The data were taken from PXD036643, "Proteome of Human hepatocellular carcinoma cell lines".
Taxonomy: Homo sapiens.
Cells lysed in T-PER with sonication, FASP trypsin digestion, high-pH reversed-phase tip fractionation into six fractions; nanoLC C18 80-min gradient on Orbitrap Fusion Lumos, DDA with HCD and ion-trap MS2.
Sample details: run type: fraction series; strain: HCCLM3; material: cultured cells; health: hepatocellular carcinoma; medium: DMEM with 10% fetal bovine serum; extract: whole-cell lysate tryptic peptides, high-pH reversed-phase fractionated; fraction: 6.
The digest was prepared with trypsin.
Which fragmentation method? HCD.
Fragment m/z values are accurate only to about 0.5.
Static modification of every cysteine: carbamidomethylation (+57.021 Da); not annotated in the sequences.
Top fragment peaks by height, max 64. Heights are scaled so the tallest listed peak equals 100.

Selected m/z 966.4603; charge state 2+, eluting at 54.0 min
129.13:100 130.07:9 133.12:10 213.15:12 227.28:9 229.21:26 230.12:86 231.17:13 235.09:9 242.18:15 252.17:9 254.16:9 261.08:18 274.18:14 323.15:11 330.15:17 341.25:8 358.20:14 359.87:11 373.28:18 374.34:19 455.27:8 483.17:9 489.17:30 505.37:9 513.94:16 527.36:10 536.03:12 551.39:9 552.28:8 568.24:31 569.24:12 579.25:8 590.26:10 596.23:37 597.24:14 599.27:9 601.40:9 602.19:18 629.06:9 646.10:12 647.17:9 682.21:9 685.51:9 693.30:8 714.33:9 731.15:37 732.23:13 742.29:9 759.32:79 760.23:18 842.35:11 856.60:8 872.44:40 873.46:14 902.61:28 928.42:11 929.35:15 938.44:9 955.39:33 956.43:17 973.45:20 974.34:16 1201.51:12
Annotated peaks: y1 +N 133.12, y2 +P 230.12, y3 +K 358.20, b2 +IC 274.18, b5 +ANH 596.23, b6 +Y 759.32, b7 +I 872.44, b8 +T 973.45, b10 +PM 1201.51, b10^2+ 601.40, y6-NH3 714.33, b5-NH3 579.25, b6-NH3 742.29, b8-H2O 955.39, a5 568.24, b5 isotope 597.24, b6 isotope 760.23, b7 isotope 873.46
Suggested sequence: ICANHYITPMMELKPN
P(correct): 99%
Also possible: none found
Mods: only the fixed ones
Formula: C84H134N22O24S3
Calculated mass: 1930.9103 Da
Matched intensity: 40%
Bond coverage: 9 of 15
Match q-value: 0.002
Source protein: Ran-specific GTPase-activating protein (RANBP1, P43487)
Protein's organism: Homo sapiens
Neutral mass: 1930.906 Da
Termini: one end was not made by the enzyme